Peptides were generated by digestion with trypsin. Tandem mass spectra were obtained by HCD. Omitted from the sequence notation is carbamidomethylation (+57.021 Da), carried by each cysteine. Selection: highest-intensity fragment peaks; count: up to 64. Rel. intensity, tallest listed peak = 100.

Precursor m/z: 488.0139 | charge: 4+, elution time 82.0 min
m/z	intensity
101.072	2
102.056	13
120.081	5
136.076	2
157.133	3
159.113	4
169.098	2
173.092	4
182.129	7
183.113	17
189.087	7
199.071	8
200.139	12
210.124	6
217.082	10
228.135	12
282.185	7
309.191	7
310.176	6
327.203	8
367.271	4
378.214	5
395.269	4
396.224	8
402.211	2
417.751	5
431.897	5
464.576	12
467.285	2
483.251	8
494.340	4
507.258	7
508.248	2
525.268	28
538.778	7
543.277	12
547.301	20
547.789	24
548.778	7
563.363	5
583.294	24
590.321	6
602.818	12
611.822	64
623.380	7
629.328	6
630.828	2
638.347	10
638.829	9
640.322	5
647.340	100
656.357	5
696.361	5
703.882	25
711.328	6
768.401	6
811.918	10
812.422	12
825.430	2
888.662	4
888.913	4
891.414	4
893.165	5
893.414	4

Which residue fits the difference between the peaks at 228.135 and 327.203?
Gap: 99.068 | Match: valine (V) | Residue mass: 99.068

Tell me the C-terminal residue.
Lysine, K.

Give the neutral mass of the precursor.
1948.026 Da [(m/z − 1.00728) × 4].

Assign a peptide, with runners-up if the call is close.
QVVSELAECVRDFLRK (confidence 0.99)

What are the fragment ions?
mz,ion
563.363,y4
282.185,y4^2+
417.751,y6^2+
467.285,y7^2+
547.301,y8^2+
611.822,y9^2+
647.340,y10^2+
431.897,y10^3+
703.882,y11^2+
768.401,y12^2+
811.918,y13^2+
228.135,b2
327.203,b3
543.277,b5
656.357,b6
602.818,y9-H2O^2+
638.829,y10-NH3^2+
210.124,b2-H2O
309.191,b3-H2O
310.176,b3-NH3
396.224,b4-H2O
525.268,b5-H2O
638.347,b6-H2O
101.072,a1
200.139,a2
189.087,int. SE-CO
199.071,int. SE-H2O
217.082,int. SE
102.056,imm. E
120.081,imm. F
812.422,y13^2+ isotope

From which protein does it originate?
Gem-associated protein 4 (GEMIN4, P57678), residues 374 to 389.